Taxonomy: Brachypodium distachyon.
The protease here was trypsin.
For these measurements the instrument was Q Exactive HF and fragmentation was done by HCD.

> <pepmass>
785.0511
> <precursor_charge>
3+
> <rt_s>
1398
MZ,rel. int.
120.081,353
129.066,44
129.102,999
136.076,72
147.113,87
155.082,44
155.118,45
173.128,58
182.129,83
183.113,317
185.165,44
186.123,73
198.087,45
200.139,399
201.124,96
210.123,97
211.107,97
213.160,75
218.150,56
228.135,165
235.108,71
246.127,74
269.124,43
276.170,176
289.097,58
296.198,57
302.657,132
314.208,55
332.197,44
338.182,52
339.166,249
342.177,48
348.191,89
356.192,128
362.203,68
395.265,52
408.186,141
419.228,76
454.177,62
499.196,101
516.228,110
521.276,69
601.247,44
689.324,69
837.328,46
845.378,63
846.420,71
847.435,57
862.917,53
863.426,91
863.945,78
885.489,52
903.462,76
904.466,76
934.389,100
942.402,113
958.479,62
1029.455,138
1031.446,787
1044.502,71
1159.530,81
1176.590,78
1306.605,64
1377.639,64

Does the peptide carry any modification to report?
Yes. Mods: carbamidomethylation on C4 and carbamidomethylation on C15.

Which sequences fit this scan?
QVQC[Carbamidomethyl]ISFIAFKPPGC[Carbamidomethyl]EESGKA
Chance of being right: 0.99

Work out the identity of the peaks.
- y2, 218.150
- y4, 362.203
- y5²⁺, 246.127
- y8, 837.328
- y9, 934.389
- y10, 1031.446
- y11, 1159.530
- y12, 1306.605
- y13, 1377.639
- y13²⁺, 689.324
- y16²⁺, 862.917
- b2, 228.135
- b3, 356.192
- b4, 516.228
- y2-NH3, 201.124
- b2-H2O, 210.123
- b2-NH3, 211.107
- b3-H2O, 338.182
- b3-NH3, 339.166
- b4-NH3, 499.196
- b8-H2O, 958.479
- b10-H2O, 1176.590
- a2, 200.139
- int(PG), 155.082
- int(GK), 186.123
- int(SF), 235.108
- int(FK), 276.170
- int(QC[Carbamidomethyl]), 289.097
- int(FIA), 332.197
- int(ISF), 348.191
- int(SFIA), 419.228
- F immonium, 120.081
- y16²⁺ isotope, 863.426